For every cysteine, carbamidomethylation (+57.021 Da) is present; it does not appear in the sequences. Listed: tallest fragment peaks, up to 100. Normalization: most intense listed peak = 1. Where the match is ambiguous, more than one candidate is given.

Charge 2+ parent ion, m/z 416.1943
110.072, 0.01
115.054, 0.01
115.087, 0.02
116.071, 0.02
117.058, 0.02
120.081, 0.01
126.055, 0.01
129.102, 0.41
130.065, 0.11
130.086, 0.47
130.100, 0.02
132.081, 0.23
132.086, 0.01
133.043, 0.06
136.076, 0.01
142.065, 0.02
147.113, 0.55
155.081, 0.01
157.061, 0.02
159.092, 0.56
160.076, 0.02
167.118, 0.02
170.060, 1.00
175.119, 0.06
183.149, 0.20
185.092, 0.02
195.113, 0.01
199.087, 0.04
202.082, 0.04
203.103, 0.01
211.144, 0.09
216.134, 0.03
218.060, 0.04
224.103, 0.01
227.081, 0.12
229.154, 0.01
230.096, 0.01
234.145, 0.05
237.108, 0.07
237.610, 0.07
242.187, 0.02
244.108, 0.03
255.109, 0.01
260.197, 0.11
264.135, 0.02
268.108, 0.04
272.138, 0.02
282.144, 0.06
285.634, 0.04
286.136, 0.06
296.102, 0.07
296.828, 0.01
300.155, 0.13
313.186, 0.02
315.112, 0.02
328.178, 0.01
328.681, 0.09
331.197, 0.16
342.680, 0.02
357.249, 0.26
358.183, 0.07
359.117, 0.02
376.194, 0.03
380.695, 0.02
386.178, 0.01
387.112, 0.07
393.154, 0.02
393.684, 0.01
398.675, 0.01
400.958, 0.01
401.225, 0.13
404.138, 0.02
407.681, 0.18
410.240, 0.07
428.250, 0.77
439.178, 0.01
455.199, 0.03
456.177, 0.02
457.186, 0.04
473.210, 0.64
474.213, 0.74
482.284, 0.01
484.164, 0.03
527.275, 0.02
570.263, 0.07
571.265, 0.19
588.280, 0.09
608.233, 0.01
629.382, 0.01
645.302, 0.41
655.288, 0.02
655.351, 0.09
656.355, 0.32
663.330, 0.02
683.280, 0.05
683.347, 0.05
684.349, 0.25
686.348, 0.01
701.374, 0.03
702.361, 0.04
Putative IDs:
#1 WGCPPSK: high, 99%
Mods: only the fixed ones
Monoisotopic mass: 830.3745 Da
Mass error: -0.6 ppm
Intensity explained: 38%
Backbone bonds with an ion: 6 of 6
Order not shown by the fragments: none
Fragment ions:
428.250	y4
159.092	imm. W
147.113	y1
130.086	y1-NH3
129.102	y1-H2O
645.302	y6
407.681	precursor-NH3++
331.197	y3
588.280	y5
410.240	y4-H2O
282.144	int. PPS
133.043	imm. C(cam)
234.145	y2
244.108	b2
216.134	y2-H2O
264.135	int. PPS-H2O
404.138	b3
313.186	y3-H2O
315.112	int. GCP

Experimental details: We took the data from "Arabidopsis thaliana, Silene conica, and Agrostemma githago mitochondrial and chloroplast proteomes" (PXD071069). The study asks how loss of mitochondrial tRNA and ribosomal protein genes has reshaped the mitochondrial translation machinery, by comparing proteomes of purified mitochondria, purified chloroplasts and total leaf tissue across flowering plants with different mitochondrial gene content. Two biological replicates were taken per species and sample type. This subset holds the Arabidopsis thaliana purified chloroplast replicates. Conditions of this sample: organism: Arabidopsis thaliana; strain: Col-0; material: purified chloroplasts from rosette leaves; time: about 9 weeks after sowing; medium: potting mix, short day (10 h light); extract: PreOmics iST lysis, S-trap tryptic digest. The protein sample was treated with trypsin for digestion. Mass spectrometer: Q Exactive HF. Fragmentation method: HCD.